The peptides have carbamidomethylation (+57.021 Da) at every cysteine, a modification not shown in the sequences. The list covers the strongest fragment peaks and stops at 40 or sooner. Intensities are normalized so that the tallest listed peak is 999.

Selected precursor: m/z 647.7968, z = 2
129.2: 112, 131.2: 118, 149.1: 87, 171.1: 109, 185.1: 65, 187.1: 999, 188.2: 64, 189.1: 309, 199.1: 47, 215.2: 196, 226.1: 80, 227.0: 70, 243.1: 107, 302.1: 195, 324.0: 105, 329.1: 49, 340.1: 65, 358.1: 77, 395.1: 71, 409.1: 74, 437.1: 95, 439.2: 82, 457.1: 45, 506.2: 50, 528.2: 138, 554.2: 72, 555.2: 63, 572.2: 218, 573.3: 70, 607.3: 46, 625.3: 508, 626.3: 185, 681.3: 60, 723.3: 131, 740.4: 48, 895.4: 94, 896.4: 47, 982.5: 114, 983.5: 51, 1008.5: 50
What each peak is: a2 at 187.1, y6-H3PO4 at 625.3, y2-H3PO4 at 189.1, b5 at 572.2, b2 at 215.2, y3-H3PO4 at 302.1, y5 at 626.3, y5-H3PO4 at 528.2, y6 at 723.3, y9-H3PO4 at 982.5, b8 at 895.4, b4-H2O or b8-H2O(2+) at 439.2, b5-H2O at 554.2, b5+i at 573.3, y9-H3PO4+i at 983.5, b9 at 1008.5, b3 at 329.1, y7-H3PO4 at 740.4, b8+i at 896.4
ID: TLNKDPPEIST(ph), fair / TLNKDPPEIS(ph)T, speculative
These differ only in where the modification sits.
Protein match: Protein REVEILLE 6 (RVE6, Q8H0W3) | Measured neutral mass: 1293.579 Da

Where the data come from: Species: Arabidopsis thaliana. Experimental condition: material: seedlings; medium: half-strength Murashige and Skoog agar with 1% sucrose; setting: 12 h light:12 h dark, 22 °C. Recorded on Orbitrap Fusion Lumos. Fragment masses are of low resolution, good to about 0.5 m/z.